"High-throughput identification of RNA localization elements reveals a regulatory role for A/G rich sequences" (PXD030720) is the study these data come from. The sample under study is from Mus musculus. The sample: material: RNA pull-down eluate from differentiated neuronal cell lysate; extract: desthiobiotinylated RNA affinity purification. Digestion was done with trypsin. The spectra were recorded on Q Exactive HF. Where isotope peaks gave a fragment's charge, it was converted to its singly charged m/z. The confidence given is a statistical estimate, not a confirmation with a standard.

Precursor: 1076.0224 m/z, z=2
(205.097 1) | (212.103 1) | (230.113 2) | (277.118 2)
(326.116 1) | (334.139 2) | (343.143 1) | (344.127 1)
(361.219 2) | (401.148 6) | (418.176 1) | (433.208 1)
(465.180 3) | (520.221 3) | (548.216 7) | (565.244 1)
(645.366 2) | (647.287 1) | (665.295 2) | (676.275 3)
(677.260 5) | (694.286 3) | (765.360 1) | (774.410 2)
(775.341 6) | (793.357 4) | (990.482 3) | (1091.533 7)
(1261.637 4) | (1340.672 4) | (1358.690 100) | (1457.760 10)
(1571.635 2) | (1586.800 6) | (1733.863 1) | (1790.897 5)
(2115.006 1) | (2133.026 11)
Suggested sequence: QTMGFEVPGLTSEENGLSVR
Match probability: 99%
Alternatives: -
Modified residues: none | Chemical formula: C91H147N25O33S | Error: -0.5 ppm | Backbone bonds with an ion: 12 of 19 | Source protein: HBS1-like protein (Hbs1l, Q69ZS7) | Position in protein: 168-187 | Observed mass: 2150.030 Da | Order taken from the database: Q1-T2, G9-L10, S12-E13, N15-L17, S18-R20
Peak annotations:
205.097	GF internal
212.103	b2-H2O+
230.113	b2+
277.118	FE internal
334.139	GFE internal
343.143	b3-H2O+
344.127	b3-NH3+
361.219	y3+
401.148	b4-NH3+
418.176	b4+
433.208	GFEV internal
465.180	MGFE internal
548.216	b5-NH3+
565.244	b5+
645.366	y6+
676.275	b6-H2O+
677.260	b6-NH3+
694.286	b6+
765.360	a7+
774.410	y7+
775.341	b7-H2O+
793.357	b7+
990.482	y9+
1091.533	y10+
1261.637	y12+
1340.672	y13-H2O+
1358.690	y13+
1457.760	y14+
1586.800	y15+
1733.863	y16+
1790.897	y17+